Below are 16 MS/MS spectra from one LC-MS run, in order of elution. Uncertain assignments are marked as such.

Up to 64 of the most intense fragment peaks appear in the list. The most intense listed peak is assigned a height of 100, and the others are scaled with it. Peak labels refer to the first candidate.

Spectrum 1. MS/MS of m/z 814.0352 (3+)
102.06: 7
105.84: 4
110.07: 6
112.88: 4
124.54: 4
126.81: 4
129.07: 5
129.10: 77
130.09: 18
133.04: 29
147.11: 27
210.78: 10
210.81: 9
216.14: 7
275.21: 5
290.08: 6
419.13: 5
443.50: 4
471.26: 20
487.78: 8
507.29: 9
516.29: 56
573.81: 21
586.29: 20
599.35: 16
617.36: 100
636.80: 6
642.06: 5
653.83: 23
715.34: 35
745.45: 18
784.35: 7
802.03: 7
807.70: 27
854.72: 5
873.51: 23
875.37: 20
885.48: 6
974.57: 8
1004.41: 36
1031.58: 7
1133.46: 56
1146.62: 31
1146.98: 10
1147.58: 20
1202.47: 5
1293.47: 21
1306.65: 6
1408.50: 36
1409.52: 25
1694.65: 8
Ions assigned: y1 +K 147.11, y2 +K 275.21, y6 617.36, y7 +K 745.45, y9 +GA 873.51, y10 +T 974.57, y10^2 487.78, y11 +G 1031.58, y11^2 516.29, y12 +N[+0.9840] 1146.62, y12^2 573.81, y13 +C[+57.0215] 1306.65, y13^2 653.83, b5 586.29, b6 +E 715.34, b7 +C[+57.0215] 875.37, b8 +E 1004.41, b9 +E 1133.46, b10 +C[+57.0215] 1293.47, b11 +N[+0.9840] 1408.50, b15 1694.65, b21^2 1146.98, y1-H2O 129.10, y1-NH3 130.09, y6-H2O 599.35, y11-H2O^2 507.29, parent-H2O^3 807.70, int(GA) 129.07, int(SK) 216.14, int(EC[+57.0215]) 290.08, int(EEC[+57.0215]) 419.13, int(PGTSK) 471.26, imm(E) 102.06, imm(C(cam)) 133.04
Likeliest peptide: VNRSEEC[+57.0215]EEC[+57.0215]N[+0.9840]GTGAKPGTSKK with an M+1 precursor
Certainty: 90%
Competing matches: none
Share of listed intensity explained: 86% | Bond coverage: 13 of 21 | Order not shown by the fragments: V1-E5, G14-A15, P17-S20

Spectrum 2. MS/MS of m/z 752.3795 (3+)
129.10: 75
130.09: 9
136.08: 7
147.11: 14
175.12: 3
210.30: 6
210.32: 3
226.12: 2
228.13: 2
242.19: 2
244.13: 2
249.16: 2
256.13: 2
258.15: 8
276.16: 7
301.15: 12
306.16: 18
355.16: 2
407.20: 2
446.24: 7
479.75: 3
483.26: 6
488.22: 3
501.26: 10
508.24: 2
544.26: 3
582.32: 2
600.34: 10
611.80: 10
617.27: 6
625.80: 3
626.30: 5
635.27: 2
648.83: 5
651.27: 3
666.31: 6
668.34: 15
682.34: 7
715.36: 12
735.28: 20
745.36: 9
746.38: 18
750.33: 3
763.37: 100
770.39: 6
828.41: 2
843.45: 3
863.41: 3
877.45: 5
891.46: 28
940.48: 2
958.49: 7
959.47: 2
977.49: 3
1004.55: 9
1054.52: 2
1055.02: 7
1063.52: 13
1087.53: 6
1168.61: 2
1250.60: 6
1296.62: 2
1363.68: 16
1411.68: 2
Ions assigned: y1 +K 147.11, y2 +E 276.16, y3 +M 407.20, y4 +T 508.24, y6 +GT 666.31, y7 +P 763.37, y8 +K 891.46, y8^2 446.24, y9 +I 1004.55, y11^2 +EY 648.83, y12 +D 1411.68, y13^2 +K 770.39, y15^2 +VD 877.45, y17^2 +TV 977.49, y19^2 +GD 1063.52, b3 +KGD 301.15, b5 +TV 501.26, b6 +V 600.34, b7 +D 715.36, b8 +K 843.45, b9 +D 958.49, b9^2 479.75, b10 +E 1087.53, b10^2 544.26, b11 +Y 1250.60, b11^2 625.80, b12 +I 1363.68, b12^2 682.34, b13^2 +K 746.38, b19^2 1054.52, y1-H2O 129.10, y1-NH3 130.09, y2-H2O 258.15, y7-H2O 745.36, y19-NH3^2 1055.02, b5-H2O 483.26, b6-H2O 582.32, b9-H2O 940.48, int(IK) 242.19, int(DK) 244.13, int(PGT) 256.13, int(PGTTM) 488.22, imm(Y) 136.08, b11^2+i 626.30
Likeliest peptide: KGDTVVDKDEYIKPGTTMEK with an M+1 precursor
Certainty: 99%
Competing matches: none
Share of listed intensity explained: 81% | Bond coverage: 16 of 19 | Order not shown by the fragments: G2-D3, T4-V5, G15-T16

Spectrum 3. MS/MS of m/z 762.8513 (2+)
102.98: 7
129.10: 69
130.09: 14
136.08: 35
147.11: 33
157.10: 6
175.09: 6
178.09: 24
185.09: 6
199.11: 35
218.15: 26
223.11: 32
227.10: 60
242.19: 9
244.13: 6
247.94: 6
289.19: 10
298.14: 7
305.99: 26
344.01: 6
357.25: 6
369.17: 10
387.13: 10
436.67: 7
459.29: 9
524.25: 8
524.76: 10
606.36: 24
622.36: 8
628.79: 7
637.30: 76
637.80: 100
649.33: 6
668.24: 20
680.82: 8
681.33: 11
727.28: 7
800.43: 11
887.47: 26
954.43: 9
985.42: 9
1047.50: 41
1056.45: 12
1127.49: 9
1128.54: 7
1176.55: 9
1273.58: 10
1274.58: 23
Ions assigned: y1 +K 147.11, y2 +A 218.15, y3 +A 289.19, y5 +GL 459.29, y6 +F 606.36, y8 +GH 800.43, y9 +S 887.47, y10 +C[+57.0215] 1047.50, y10^2 524.25, y11 +E 1176.55, y12 +P 1273.58, y12^2 637.30, y13^2 +S 680.82, y1-H2O 129.10, y1-NH3 130.09, y12-NH3^2 628.79, a2 223.11, int(SP-CO) 157.10, int(SP) 185.09, int(PE-CO) 199.11, int(PE) 227.10, int(PEC[+57.0215]) 387.13, int(PEC[+57.0215]SGH) 668.24, imm(Y) 136.08, y12^2+i 637.80, y13^2+i 681.33, y12+i 1274.58
Likeliest peptide: YSPEC[+57.0215]SGHFGLAAK with an M+1 precursor
Certainty: 99%
Competing matches: none
Share of listed intensity explained: 79% | Bond coverage: 11 of 13 | Order not shown by the fragments: G7-H8, G10-L11

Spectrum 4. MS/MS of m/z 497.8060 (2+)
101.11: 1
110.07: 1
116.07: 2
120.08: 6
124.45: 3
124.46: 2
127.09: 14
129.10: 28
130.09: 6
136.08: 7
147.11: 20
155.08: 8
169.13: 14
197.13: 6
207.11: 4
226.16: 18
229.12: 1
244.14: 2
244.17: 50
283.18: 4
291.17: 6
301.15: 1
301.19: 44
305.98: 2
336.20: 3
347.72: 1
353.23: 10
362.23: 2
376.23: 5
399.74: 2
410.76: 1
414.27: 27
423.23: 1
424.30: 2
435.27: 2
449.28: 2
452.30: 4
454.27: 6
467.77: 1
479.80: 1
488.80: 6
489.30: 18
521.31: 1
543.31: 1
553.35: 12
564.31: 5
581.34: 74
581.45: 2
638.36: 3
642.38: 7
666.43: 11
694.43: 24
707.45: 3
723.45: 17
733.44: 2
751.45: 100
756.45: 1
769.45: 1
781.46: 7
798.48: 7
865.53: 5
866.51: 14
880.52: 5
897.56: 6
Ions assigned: y1 +K 147.11, y2 +P 244.17, y3 +G 301.19, y4 +I 414.27, y5 +E 543.31, y6 +V 642.38, y7 +R 798.48, y7^2 399.74, y8 +V 897.56, y8^2 449.28, b2 +PV 197.13, b3 +R 353.23, b4 +V 452.30, b5 +E 581.34, b5^2 291.17, b6 +I 694.43, b6^2 347.72, b7 +G 751.45, b7^2 376.23, y1-H2O 129.10, y1-NH3 130.09, y2-H2O 226.16, y3-H2O 283.18, y7-NH3 781.46, y8-NH3 880.52, b3-NH3 336.20, b4-NH3 435.27, b5-NH3 564.31, b7-H2O 733.44, a2 169.13, a4 424.30, a5 553.35, a6 666.43, a7 723.45, parent-H2O^2 488.80, parent-NH3^2 489.30, int(GP-CO) 127.09, int(GP) 155.08, int(VE) 229.12, imm(K) 101.11
Likeliest peptide: PVRVEIGPK
Certainty: 99%
Competing matches: none
Share of listed intensity explained: 89% | Bond coverage: 8 of 8 | Order not shown by the fragments: none

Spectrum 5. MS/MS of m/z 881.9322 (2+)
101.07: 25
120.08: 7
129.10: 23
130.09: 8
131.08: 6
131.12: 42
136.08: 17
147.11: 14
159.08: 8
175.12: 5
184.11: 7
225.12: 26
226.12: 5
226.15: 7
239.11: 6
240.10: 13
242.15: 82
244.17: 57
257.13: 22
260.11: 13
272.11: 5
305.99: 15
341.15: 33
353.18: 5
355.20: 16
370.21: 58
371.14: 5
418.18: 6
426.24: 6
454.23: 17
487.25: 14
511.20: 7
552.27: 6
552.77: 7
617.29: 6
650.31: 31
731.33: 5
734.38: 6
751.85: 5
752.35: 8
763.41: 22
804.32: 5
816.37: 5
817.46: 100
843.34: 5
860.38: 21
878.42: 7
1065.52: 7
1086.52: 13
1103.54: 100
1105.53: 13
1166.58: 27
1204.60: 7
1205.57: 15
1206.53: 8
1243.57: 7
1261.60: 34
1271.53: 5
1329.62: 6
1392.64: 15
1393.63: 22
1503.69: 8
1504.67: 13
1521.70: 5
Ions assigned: y1 +K 147.11, y2 +P 244.17, y4 +NE 487.25, y5 +Y 650.31, y6 +I 763.41, y7 +D 878.42, y9 +PQ 1103.54, y9^2 552.27, y10 +T 1204.60, y11 +G 1261.60, y12 +M 1392.64, b2 +IQ 242.15, b3 +Q 370.21, y1-H2O 129.10, y1-NH3 130.09, y2-H2O 226.15, y3-H2O 355.20, y9-NH3 1086.52, y13-NH3 1503.69, y13-H2O^2 751.85, y13-NH3^2 752.35, y14-NH3^2 816.37, b2-NH3 225.12, b3-NH3 353.18, int(GT-CO) 131.08, int(GT) 159.08, int(PQ) 226.12, int(QQ) 257.13, int(QM) 260.11, int(PQD) 341.15, int(QMGT) 418.18, int(PQDI) 454.23, int(PQDIY) 617.29, imm(Q) 101.07, imm(Y) 136.08, y9^2+i 552.77
Likeliest peptide: IQQMGTPQDIYNEPK with an M+1 precursor
Certainty: 99%
Competing matches: none
Share of listed intensity explained: 65% | Bond coverage: 11 of 14 | Order not shown by the fragments: I1-Q2, P7-Q8, N12-E13

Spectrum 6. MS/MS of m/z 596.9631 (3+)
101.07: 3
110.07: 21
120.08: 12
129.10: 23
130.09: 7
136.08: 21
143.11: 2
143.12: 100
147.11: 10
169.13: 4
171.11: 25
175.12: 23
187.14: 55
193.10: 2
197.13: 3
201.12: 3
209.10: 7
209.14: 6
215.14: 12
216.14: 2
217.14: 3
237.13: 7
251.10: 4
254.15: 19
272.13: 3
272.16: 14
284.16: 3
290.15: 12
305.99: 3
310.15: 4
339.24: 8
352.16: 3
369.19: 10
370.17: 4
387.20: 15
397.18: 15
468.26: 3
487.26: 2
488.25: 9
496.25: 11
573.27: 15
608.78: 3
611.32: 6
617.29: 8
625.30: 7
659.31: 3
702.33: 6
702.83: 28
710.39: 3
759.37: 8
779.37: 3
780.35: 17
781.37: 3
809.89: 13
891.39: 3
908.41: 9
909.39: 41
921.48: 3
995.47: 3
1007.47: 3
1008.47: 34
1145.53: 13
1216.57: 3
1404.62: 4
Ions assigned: y1 +R 175.12, y2 +N[+0.9840] 290.15, y3 +P 387.20, y4 +T 488.25, y5 +E 617.29, y6 +Y 780.35, y7 +E 909.39, y8 +V 1008.47, y9 +H 1145.53, y9^2 573.27, y10 +A 1216.57, y10^2 608.78, y11^2 +T 659.31, y12 +S 1404.62, y12^2 702.83, y13^2 +I 759.37, y14^2 +T 809.89, b2 +GI 171.11, b3 +T 272.16, y3-H2O 369.19, y3-NH3 370.17, y7-H2O 891.39, b3-H2O 254.15, a2 143.12, int(IT-CO) 187.14, int(IT-H2O) 197.13, int(IS) 201.12, int(AH) 209.10, int(HV-CO) 209.14, int(IT) 215.14, int(HV) 237.13, int(TAH) 310.15, int(STAH) 397.18, imm(H) 110.07, imm(Y) 136.08
Likeliest peptide: GITISTAHVEYETPN[+0.9840]R
Certainty: 99%
Competing matches: none
Share of listed intensity explained: 79% | Bond coverage: 14 of 15 | Order not shown by the fragments: G1-I2

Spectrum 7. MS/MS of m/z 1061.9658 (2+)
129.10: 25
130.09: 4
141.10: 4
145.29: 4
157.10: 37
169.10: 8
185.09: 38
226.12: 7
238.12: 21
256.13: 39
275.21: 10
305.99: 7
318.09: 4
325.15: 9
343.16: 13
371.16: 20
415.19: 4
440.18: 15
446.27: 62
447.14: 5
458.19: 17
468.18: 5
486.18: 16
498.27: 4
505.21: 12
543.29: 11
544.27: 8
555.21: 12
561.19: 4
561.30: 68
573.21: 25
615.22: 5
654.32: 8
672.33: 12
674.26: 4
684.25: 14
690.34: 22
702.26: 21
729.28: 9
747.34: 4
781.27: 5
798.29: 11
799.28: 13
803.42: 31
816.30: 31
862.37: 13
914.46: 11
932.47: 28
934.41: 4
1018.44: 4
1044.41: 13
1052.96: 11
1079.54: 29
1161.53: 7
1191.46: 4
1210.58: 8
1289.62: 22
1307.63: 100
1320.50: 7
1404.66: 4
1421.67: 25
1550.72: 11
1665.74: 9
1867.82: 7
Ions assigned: y2 +KK 275.21, y4 +GN 446.27, y5 +N[+0.9840] 561.30, y6 +E 690.34, y7 +L 803.42, y8 +E 932.47, y9 +F 1079.54, y10 +M 1210.58, y11 +P 1307.63, y11^2 654.32, y12 +N 1421.67, y13 +E 1550.72, y14 +D 1665.74, y16 +SD 1867.82, y16^2 934.41, y18^2 +PA 1018.44, b2 +SP 185.09, b3 +A 256.13, b4 +S 343.16, b5 +D 458.19, b6 +D 573.21, b7 +E 702.26, b8 +N 816.30, b11 +PMF 1191.46, b12 +E 1320.50, y1-H2O 129.10, y1-NH3 130.09, y5-NH3 544.27, y6-H2O 672.33, y8-H2O 914.46, y11-H2O 1289.62, y12-NH3 1404.66, b3-H2O 238.12, b4-H2O 325.15, b5-H2O 440.18, b6-H2O 555.21, b7-H2O 684.25, b8-H2O 798.29, b8-NH3 799.28, a2 157.10, a7 674.26, parent-H2O^2 1052.96, int(PA-CO) 141.10, int(PA) 169.10, int(SDD) 318.09, int(PASD) 371.16, int(N[+0.9840]GNK) 415.19, int(SDDE) 447.14, int(PASDD) 486.18, int(PMFE) 505.21, int(PMFELE) 747.34
Likeliest peptide: SPASDDENPMFELEN[+0.9840]GNKK
Certainty: 99%
Competing matches: none
Share of listed intensity explained: 91% | Bond coverage: 16 of 18 | Order not shown by the fragments: G16-N17

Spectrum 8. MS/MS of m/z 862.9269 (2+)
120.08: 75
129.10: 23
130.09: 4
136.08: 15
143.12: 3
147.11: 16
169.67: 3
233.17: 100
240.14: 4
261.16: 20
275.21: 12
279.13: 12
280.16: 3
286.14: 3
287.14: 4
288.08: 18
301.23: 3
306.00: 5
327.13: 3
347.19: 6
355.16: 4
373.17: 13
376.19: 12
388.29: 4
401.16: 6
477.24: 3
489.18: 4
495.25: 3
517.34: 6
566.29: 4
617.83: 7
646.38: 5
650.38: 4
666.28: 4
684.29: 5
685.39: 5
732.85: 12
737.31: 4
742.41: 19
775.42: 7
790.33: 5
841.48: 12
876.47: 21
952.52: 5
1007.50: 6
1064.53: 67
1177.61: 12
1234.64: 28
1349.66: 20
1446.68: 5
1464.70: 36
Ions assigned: y1 +K 147.11, y2 +K 275.21, y3 +I 388.29, y4 +E 517.34, y5 +E 646.38, y6 +E 775.42, y7 +T 876.47, y8 +M 1007.50, y9 +G 1064.53, y10 +I 1177.61, y11 +G 1234.64, y11^2 617.83, y12 +N[+0.9840] 1349.66, y13 +D 1464.70, y13^2 732.85, b2 +FI 261.16, b3 +D 376.19, y1-H2O 129.10, y1-NH3 130.09, y8-H2O^2 495.25, y13-H2O 1446.68, a2 233.17, int(N[+0.9840]GI) 286.14, int(DN[+0.9840]G) 288.08, int(TEEE) 489.18, imm(F) 120.08
Likeliest peptide: FIDN[+0.9840]GIGMTEEEIKK
Certainty: 90%
Competing matches: none
Share of listed intensity explained: 77% | Bond coverage: 13 of 14 | Order not shown by the fragments: F1-I2

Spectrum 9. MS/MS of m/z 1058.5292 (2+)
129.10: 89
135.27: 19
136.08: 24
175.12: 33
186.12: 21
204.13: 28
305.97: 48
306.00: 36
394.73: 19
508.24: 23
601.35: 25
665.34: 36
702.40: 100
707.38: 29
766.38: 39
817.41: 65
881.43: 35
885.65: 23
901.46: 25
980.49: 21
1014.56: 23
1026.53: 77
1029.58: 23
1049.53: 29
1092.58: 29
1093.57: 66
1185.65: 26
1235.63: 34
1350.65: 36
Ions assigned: y1 +R 175.12, y5 665.34, y6 +T 766.38, y7 +N[+0.9840] 881.43, y8 +V 980.49, y9 +L 1093.57, b4 508.24, b12 1235.63, b13 +N[+0.9840] 1350.65, y5-CH4SO 601.35, y6-CH4SO 702.40, y9-CH4SO 1029.58, parent-CH4SO^2 1026.53, parent-H2O^2 1049.53, imm(Y) 136.08
Likeliest peptide: KTYDSGNTGVLVN[+0.9840]TPVM[+15.9949]FR
Certainty: 80%
Competing matches: KTYDSGNTGVLVNTPVM[+15.9949]FR with an M+1 precursor (confidence 5%)

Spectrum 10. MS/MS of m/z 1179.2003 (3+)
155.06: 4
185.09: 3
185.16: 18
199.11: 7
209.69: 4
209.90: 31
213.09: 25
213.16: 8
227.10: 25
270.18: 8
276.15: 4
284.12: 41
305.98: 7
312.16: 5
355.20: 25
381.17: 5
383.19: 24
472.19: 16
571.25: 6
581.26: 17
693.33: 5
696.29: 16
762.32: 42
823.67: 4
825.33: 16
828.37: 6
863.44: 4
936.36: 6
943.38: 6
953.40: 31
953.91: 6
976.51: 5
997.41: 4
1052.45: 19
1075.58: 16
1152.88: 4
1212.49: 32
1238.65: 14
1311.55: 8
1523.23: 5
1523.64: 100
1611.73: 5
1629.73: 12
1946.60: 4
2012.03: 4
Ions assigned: y2 +EK 276.15, y5 +SSM 581.26, y6 +D 696.29, y7 +E 825.33, y8 +Q 953.40, y9 +V 1052.45, y10 +C[+57.0215] 1212.49, y11 +V 1311.55, y13 +PD 1523.64, y13^2 762.32, b2 +IV 213.16, b3 +G 270.18, b10 976.51, b11 +V 1075.58, b12 +Y 1238.65, y8-NH3 936.36, b16-H2O 1611.73, a2 185.16, int(SP) 185.09, int(PE-CO) 199.11, int(PD) 213.09, int(PE) 227.10, int(PEG) 284.12, int(VPD) 312.16, int(PEGV) 383.19, int(PDVC[+57.0215]) 472.19, int(PDVC[+57.0215]V) 571.25
Likeliest peptide: IVGISSHPGQVYGC[+57.0215]SSPEGVPDVC[+57.0215]VQEDSSMEK with an M+1 precursor
Certainty: 90%
Competing matches: none
Share of listed intensity explained: 79% | Bond coverage: 14 of 32 | Order not shown by the fragments: I1-V2, I4-Q10, G13-V20, P21-D22, S29-M31, E32-K33

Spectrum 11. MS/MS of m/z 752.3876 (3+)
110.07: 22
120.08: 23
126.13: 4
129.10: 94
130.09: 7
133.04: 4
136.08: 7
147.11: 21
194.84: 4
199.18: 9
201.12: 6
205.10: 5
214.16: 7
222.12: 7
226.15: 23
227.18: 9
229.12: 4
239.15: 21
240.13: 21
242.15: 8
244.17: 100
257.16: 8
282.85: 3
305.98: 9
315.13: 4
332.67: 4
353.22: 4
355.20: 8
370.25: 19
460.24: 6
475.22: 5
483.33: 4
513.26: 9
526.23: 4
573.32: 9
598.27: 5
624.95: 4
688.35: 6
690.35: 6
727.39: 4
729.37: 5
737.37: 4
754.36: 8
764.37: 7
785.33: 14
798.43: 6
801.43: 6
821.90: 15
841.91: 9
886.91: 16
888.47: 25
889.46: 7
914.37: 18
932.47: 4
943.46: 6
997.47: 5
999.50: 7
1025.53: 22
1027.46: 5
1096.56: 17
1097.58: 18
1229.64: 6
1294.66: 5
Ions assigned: y1 +K 147.11, y2 +P 244.17, y4 +SE 460.24, y5 +I 573.32, y6 +D 688.35, y7 +L 801.43, y8 +S 888.47, y9 +H 1025.53, y9^2 513.26, y10 +A 1096.56, y14^2 764.37, y15^2 +N[+0.9840] 821.90, y18^2 +IIE 999.50, b2 +KQ 257.16, b3 +I 370.25, b4 +I 483.33, b6 +EN[+0.9840] 727.39, b7 +A 798.43, b11 1229.64, y1-H2O 129.10, y1-NH3 130.09, y2-H2O 226.15, y3-H2O 355.20, b2-H2O 239.15, b2-NH3 240.13, b2-H2O^2 120.08, b3-NH3 353.22, b16-NH3^2 889.46, b17-H2O^2 932.47, b18-NH3^2 997.47, int(II-CO) 199.18, int(TV) 201.12, int(QI-CO) 214.16, int(II) 227.18, int(QI) 242.15, imm(H) 110.07, imm(C(cam)) 133.04
Likeliest peptide: KQIIEN[+0.9840]AC[+57.0215]TVAHSLDISEPK with an M+1 precursor
Certainty: 90%
Competing matches: none
Share of listed intensity explained: 76% | Bond coverage: 15 of 19 | Order not shown by the fragments: K1-Q2, C8-V10, S17-E18

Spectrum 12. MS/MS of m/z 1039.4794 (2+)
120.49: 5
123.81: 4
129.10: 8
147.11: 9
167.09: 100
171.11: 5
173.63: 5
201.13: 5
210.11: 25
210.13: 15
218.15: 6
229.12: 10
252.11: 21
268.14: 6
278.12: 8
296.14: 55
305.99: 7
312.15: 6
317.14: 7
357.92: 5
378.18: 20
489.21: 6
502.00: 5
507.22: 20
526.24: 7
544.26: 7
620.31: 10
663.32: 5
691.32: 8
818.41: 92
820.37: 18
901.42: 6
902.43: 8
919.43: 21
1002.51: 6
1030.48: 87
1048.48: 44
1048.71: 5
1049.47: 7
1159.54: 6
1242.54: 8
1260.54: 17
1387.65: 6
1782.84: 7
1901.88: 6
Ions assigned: y1 +K 147.11, y2 +A 218.15, y3 +C[+57.0215] 378.18, y4 +E 507.22, y5 +L 620.31, y7 +PT 818.41, y9 +PD 1030.48, y10 +E 1159.54, y12 +EV 1387.65, y15 +TFF 1782.84, b2 +H[+57.0215]T 296.14, b4 +TF 544.26, b5 +F 691.32, b6 +E 820.37, b7 +V 919.43, b8 +E 1048.48, b10 +PD 1260.54, y1-H2O 129.10, y2-NH3 201.13, y4-H2O 489.21, b2-H2O 278.12, b4-H2O 526.24, b7-H2O 901.42, b10-H2O 1242.54, a1 167.09, a2 268.14, int(EV) 229.12
Likeliest peptide: H[+57.0215]TTFFEVEPDPTLEC[+57.0215]AK
Certainty: 60%
Competing matches: [+57.0215]-HTTFFEVEPDPTLEC[+57.0215]AK (confidence 10%); something else (confidence 30%)

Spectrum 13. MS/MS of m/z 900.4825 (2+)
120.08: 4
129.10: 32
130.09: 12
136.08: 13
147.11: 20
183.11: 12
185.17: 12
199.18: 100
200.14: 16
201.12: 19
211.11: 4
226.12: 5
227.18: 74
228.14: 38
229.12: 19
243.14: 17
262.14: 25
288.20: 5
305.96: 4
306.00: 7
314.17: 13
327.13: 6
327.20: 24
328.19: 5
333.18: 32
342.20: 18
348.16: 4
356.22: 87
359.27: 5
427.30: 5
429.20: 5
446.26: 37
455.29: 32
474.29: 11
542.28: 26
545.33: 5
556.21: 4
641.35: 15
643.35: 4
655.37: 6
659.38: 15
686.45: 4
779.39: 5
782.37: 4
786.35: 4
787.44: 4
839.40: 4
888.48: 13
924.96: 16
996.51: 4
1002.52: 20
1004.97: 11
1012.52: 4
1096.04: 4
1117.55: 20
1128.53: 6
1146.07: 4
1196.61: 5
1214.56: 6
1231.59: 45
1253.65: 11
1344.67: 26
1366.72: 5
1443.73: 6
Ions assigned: y1 +K 147.11, y2 +D 262.14, y3 +A 333.18, y4 +L 446.26, y5 +V 545.33, y6 +N 659.38, y7 +Q 787.44, y8 +T 888.48, y9 +N 1002.52, y10 +D 1117.55, y11 +N 1231.59, y12 +L 1344.67, y13 +V 1443.73, b2 +LI 227.18, b3 +E 356.22, b4 +V 455.29, b9 1012.52, y1-H2O 129.10, y1-NH3 130.09, y11-NH3 1214.56, a2 199.18, int(LN-CO) 200.14, int(EV-CO) 201.12, int(EV-H2O) 211.11, int(LN) 228.14, int(EV) 229.12, int(IE) 243.14, int(VLN) 327.20, int(IEV) 342.20
Likeliest peptide: LIEVLNDNTQNVLADK with an M+1 precursor
Certainty: 99%
Competing matches: none
Share of listed intensity explained: 75% | Bond coverage: 14 of 15 | Order not shown by the fragments: none

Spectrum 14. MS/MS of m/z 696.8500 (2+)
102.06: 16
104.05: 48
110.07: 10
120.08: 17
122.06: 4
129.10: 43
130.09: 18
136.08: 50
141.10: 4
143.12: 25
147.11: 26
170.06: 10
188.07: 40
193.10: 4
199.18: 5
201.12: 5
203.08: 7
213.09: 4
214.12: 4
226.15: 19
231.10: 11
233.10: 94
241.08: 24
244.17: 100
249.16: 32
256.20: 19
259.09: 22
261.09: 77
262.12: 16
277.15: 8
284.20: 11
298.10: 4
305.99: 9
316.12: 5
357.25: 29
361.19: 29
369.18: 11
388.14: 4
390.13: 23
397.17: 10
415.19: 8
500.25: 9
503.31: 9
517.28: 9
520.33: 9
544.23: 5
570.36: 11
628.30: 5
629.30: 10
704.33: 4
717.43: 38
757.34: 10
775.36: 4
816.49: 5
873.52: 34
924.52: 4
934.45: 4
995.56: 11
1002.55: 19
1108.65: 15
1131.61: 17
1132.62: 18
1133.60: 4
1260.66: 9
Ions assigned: y1 +K 147.11, y2 +P 244.17, y3 +L 357.25, y5 +NV 570.36, y6 +F 717.43, y7 +V 816.49, y8 +G 873.52, y10 +EE 1131.61, y11 +E 1260.66, b2 +ME 261.09, b3 +E 390.13, y1-H2O 129.10, y1-NH3 130.09, y2-H2O 226.15, a2 233.10, int(NV) 214.12, int(EE-CO) 231.10, int(EE-H2O) 241.08, int(EE) 259.09, int(FN) 262.12, int(EEG-H2O) 298.10, int(EEG) 316.12, int(VFN) 361.19, int(EEE) 388.14, imm(E) 102.06, imm(M) 104.05, imm(F) 120.08, y10+i 1132.62
Likeliest peptide: MEEEGVFNVLPK with an M+1 precursor
Certainty: 99%
Competing matches: none
Share of listed intensity explained: 65% | Bond coverage: 10 of 11 | Order not shown by the fragments: N8-V9

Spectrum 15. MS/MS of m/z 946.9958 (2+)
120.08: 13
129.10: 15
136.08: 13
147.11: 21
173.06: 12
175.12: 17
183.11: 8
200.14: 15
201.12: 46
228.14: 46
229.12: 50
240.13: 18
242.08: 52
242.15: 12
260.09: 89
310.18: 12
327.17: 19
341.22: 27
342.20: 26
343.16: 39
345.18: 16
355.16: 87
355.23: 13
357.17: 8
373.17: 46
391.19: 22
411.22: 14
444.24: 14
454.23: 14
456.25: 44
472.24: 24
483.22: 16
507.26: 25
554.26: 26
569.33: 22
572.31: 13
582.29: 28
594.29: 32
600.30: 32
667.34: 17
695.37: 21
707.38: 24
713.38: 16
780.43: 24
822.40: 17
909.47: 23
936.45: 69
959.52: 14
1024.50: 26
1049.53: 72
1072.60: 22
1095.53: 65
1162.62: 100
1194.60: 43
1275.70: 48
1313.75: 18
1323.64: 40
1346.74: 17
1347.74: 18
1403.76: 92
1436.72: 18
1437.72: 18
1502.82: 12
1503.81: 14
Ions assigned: y1 +R 175.12, y3 +SE 391.19, y4 +Y 554.26, y5 +L 667.34, y6 +L 780.43, y7 +E 909.47, y8 +D 1024.50, y9 +A 1095.53, y10 +V 1194.60, y11 +E 1323.64, y12 +L 1436.72, b2 +DL 229.12, b3 +L 342.20, b4 +N 456.25, b5 +L 569.33, a2 201.12, int(LLN) 341.22, imm(Y) 136.08, y12+i 1437.72
Likeliest peptide: DLLNLEVADELLYSER with an M+1 precursor
Certainty: 90%
Competing matches: none
Share of listed intensity explained: 30% | Bond coverage: 13 of 15 | Order not shown by the fragments: D1-L2, S14-E15

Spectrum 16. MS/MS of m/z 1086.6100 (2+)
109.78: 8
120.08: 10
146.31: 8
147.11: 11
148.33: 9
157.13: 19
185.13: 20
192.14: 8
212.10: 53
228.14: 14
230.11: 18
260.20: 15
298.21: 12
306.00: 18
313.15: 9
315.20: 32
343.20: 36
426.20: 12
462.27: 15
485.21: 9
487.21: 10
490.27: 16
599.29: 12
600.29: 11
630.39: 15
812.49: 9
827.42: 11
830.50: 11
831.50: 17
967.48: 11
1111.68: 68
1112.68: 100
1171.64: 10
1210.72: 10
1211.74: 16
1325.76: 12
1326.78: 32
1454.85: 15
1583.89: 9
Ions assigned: y1 +K 147.11, y2 +L 260.20, y5 +IQE 630.39, y7 +SI 830.50, y10 +PAI 1111.68, y12 +DV 1325.76, b3 +ASA 230.11, b4 +I 343.20, b5 +F 490.27, y7-H2O 812.49, b3-H2O 212.10, a4 315.20, a5 462.27, imm(F) 120.08, y7+i 831.50, y10+i 1112.68
Likeliest peptide: ASAIFVQQDVPAISIIQELK with an M+2 precursor
Certainty: 98%
Competing matches: none
Share of listed intensity explained: 60% | Bond coverage: 9 of 19 | Order not shown by the fragments: A1-A3, V6-Q8, D9-V10, P11-I13, S14-I15, I16-E18

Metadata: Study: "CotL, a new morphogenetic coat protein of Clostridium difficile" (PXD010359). Material from Clostridioides difficile 630 was analysed. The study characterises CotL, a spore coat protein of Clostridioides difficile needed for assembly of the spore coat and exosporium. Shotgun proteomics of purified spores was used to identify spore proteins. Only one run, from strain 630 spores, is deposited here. The sample: strain: 630; material: spores; extract: total spore proteins, urea 8 M. Digestion of the proteins employed trypsin. The mass spectrometer used was Q Exactive HF, with HCD as the fragmentation method.